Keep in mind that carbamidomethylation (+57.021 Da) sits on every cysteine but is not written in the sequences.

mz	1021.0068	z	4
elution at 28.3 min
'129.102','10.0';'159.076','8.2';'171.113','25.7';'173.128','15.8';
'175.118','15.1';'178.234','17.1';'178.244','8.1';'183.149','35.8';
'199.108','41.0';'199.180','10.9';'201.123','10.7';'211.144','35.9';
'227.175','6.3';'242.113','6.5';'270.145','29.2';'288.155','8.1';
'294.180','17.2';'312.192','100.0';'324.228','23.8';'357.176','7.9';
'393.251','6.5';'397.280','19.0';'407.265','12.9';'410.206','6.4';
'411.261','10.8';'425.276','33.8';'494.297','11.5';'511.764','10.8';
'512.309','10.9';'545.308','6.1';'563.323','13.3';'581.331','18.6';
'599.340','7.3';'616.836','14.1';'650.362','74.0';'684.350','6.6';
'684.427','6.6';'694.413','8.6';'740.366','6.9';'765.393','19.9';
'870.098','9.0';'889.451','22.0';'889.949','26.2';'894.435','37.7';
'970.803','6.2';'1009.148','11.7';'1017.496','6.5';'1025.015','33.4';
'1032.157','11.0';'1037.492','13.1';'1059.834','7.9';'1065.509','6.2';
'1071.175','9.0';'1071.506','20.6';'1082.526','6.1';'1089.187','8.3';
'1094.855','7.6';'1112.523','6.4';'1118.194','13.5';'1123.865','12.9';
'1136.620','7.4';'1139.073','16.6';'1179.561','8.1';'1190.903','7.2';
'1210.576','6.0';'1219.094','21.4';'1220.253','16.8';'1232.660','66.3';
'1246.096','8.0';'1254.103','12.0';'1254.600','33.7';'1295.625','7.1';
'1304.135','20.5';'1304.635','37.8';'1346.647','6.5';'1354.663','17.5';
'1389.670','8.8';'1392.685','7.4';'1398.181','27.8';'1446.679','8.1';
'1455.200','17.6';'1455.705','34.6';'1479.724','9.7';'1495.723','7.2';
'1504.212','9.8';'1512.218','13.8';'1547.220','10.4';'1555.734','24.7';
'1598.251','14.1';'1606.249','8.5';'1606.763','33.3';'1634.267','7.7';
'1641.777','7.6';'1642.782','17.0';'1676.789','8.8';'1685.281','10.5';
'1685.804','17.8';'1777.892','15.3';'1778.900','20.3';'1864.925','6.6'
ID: TPLLSSLSATSNNSTVACIDRN(+0.98)GLQSCPIKEDSFLQR (0.95)
PTMs: deamidation on N22
Molecular formula: C170H282N50O62S2
Calculated mass: 4079.9892 Da
Precursor error: +2.2 ppm
Precursor neutral mass: 4079.998 Da
Order not shown by the fragments: T1-P2, R21-N22, G23-Q25, P28-I29, S33-Q36
Identified fragments:
175.12,y1
650.36,y5
765.39,y6
894.44,y7
511.76,y8 2+
1232.66,y10
616.84,y10 2+
1392.69,y11
1479.72,y12
740.37,y12 2+
1777.89,y15
889.45,y15 2+
1025.02,y17 2+
1082.53,y18 2+
1139.07,y19 2+
1219.09,y20 2+
1254.60,y21 2+
1304.14,y22 2+
1354.66,y23 2+
1398.18,y24 2+
1455.20,y25 2+
1512.22,y26 2+
1555.73,y27 2+
1037.49,y27 3+
1606.25,y28 2+
1071.18,y28 3+
1641.78,y29 2+
1094.86,y29 3+
1685.28,y30 2+
1123.87,y30 3+
199.11,b2
312.19,b3
425.28,b4
512.31,b5
599.34,b6
1210.58,y20-NH3 2+
1246.10,y21-NH3 2+
1295.63,y22-NH3 2+
1389.67,y24-NH3 2+
1446.68,y25-NH3 2+
1547.22,y27-NH3 2+
1676.79,y30-NH3 2+
294.18,b3-H2O
407.27,b4-H2O
494.30,b5-H2O
581.33,b6-H2O
694.41,b7-H2O
171.11,a2
397.28,a4
159.08,internal SA
173.13,internal LS-CO
183.15,internal PL-CO
199.18,internal LL-CO
201.12,internal LS
211.14,internal PL
227.18,internal LL
270.15,internal LSS-H2O
288.16,internal LSS
324.23,internal PLL
411.26,internal PLLS
889.95,y15 2+ isotope
1071.51,y28 3+ isotope
1304.64,y22 2+ isotope
1455.71,y25 2+ isotope
1778.90,y15 isotope

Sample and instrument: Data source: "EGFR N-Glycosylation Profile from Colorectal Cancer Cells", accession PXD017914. The origin of the sample is Homo sapiens. The sample: material: EGFR immunoprecipitate from colorectal cancer cells (in-gel digest); extract: EGFR immunoprecipitation, ~170 kDa gel band. enzyme=trypsin. The measurements used Orbitrap Fusion as the mass spectrometer and HCD for fragmentation.